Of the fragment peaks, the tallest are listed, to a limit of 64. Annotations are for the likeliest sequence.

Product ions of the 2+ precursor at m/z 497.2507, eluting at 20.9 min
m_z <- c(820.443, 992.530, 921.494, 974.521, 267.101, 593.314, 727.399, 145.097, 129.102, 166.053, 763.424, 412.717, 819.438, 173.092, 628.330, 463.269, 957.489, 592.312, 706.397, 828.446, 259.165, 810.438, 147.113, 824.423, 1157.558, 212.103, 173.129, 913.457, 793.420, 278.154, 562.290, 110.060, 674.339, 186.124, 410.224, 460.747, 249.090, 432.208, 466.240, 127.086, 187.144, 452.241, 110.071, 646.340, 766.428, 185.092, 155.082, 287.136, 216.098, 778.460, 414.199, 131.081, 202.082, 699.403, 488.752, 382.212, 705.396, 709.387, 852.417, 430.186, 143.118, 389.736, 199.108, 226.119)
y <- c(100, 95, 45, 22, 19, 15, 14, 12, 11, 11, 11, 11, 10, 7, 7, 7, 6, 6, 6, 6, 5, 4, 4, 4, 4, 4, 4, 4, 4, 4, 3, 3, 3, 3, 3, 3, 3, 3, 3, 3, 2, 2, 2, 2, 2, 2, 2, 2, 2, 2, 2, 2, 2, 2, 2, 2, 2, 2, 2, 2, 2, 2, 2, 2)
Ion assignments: 166.053: y1 +M[+15.9949], 267.101: y2 +T, 562.290: y5 +PVV, 432.208: b4, 628.330: b6 +PV, 727.399: b7 +V, 828.446: b8 +T, 249.090: y2-H2O, 199.108: b2-NH3, 414.199: b4-H2O, 709.387: b7-H2O, 810.438: b8-H2O, 699.403: a7
Candidates, best first:
#1 KSSEPVVTM[+15.9949] 0.90
Mods: oxidation on M9 | Theoretical neutral mass: 992.4848 Da | Mass error: +2.0 ppm | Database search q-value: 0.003 | Protein match: Protein SON (SON, P18583) | Organism: Homo sapiens | Residues the ladder does not order: K1-E4, P5-V6
Apparently also in the isolation window: ATGGLEGKMK (2+, m/z 496.27): 147.113: y1, 173.092: b2, 278.154: y2, 287.136: b4, 463.269: y4, 592.312: y5, 705.396: y6, 819.438: y8

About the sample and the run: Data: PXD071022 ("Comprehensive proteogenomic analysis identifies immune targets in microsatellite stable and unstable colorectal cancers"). Sample origin: Homo sapiens. The sample: material: primary tumor tissue (colon); clinical group: gastrointestinal stromal tumor; extract: HLA class I peptides (W6/32 immunoprecipitation). Protease treatment was omitted before the peptides were measured. Measured on Orbitrap Ascend.